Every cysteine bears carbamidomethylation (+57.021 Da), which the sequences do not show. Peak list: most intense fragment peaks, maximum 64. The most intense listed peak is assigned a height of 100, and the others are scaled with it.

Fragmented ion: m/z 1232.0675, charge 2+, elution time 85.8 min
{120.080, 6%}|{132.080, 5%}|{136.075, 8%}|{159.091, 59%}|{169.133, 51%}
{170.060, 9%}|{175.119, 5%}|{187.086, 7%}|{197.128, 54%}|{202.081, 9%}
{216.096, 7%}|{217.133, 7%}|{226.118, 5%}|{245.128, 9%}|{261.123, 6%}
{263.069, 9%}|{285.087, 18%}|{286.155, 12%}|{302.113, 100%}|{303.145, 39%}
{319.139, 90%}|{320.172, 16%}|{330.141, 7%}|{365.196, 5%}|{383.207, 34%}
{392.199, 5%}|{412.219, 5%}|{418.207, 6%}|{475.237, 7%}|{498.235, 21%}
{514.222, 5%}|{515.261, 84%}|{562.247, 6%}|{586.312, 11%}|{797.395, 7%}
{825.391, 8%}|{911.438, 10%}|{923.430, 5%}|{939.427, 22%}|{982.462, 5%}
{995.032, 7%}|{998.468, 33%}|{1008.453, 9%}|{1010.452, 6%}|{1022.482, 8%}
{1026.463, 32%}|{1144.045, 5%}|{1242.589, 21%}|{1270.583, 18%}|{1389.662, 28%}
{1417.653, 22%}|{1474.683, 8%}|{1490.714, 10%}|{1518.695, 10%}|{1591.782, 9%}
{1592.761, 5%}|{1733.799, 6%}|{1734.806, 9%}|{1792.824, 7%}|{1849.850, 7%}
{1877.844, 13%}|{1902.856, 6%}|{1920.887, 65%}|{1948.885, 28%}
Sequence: YRPASSYNSPFFTTNSGAPVWN [99%]
Share of listed intensity explained: 85% | Cleavages seen: 12 of 21 | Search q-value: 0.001 | Precursor neutral mass: 2462.120 Da | Peptide ends: one end was not made by the enzyme
Identified fragments:
120.080 imm F
136.075 imm Y
159.091 imm W
169.133 PV-28 internal
197.128 PV internal
202.081 NS internal
216.096 TN internal
217.133 PF-28 internal
226.118 GAP internal
245.128 PF internal
286.155 VW internal
302.113 y2-17
303.145 b2-17
319.139 y2
320.172 b2
330.141 NSGA internal
383.207 PVW internal
392.199 PFF internal
418.207 y3
498.235 y4-17
515.261 y4
797.395 a7
825.391 b7
911.438 a8
939.427 b8
998.468 a9
1008.453 b9-18
1026.463 b9
1242.589 a11
1270.583 b11
1389.662 a12
1417.653 b12
1490.714 a13
1518.695 b13
1733.799 b15
1734.806 b15 iso1
1849.850 a17
1877.844 b17
1920.887 a18
1948.885 b18

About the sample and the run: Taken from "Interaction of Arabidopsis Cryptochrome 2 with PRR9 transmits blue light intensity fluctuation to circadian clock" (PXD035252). The sample derives from Arabidopsis thaliana. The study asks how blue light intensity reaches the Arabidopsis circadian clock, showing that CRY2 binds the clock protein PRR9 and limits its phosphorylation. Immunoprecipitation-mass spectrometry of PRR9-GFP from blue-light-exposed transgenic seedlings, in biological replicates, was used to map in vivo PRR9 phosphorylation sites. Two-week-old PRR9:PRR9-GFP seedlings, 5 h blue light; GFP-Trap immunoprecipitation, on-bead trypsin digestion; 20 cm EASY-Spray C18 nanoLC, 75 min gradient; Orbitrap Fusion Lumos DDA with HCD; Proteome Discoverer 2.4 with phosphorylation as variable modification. The sample: genotype: PRR9:PRR9-GFP transgenic; material: seedlings; treatment: blue light 40 µmol m-2 s-1; time: 5 h blue light from ZT0 (ZT5); medium: MS medium with 3% sucrose; extract: GFP-Trap immunoprecipitation of PRR9-GFP, on-bead trypsin digest. Enzyme used for proteolysis: trypsin. Acquired on Orbitrap Fusion Lumos with HCD.